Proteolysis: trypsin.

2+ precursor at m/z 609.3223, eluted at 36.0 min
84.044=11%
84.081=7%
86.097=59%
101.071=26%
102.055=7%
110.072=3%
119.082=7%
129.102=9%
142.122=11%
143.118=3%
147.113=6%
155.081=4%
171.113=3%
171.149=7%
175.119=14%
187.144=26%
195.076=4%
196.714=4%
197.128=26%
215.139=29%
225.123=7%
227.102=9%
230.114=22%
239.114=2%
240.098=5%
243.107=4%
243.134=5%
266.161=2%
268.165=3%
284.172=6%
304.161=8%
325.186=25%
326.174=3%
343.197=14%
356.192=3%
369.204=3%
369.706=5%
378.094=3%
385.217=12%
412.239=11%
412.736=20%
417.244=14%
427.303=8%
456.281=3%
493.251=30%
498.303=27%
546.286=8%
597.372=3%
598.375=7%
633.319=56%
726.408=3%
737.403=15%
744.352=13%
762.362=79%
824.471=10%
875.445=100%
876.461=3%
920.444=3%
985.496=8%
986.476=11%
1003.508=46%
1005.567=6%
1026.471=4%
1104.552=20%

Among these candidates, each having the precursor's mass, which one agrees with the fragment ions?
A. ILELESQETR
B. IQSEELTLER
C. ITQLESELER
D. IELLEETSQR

Candidate C.

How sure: 99%
Labelled peaks: {"Imm-E-H2O": 84.044, "Imm-L/I": 86.097, "Imm-Q": 101.071, "Imm-E": 102.055, "y1": 175.119, "a2": 187.144, "b2-H2O": 197.128, "b2": 215.139, "int LE-H2O": 225.123, "int TQ": 230.114, "int LE": 243.134, "y2": 304.161, "b3-H2O": 325.186, "b3-NH3": 326.174, "b3": 343.197, "y3": 417.244, "b4": 456.281, "y8-H2O²⁺": 493.251, "y4": 546.286, "y5": 633.319, "y6-H2O": 744.352, "y6": 762.362, "y7": 875.445, "y8-H2O": 985.496, "y8-NH3": 986.476, "y8": 1003.508, "y9": 1104.552}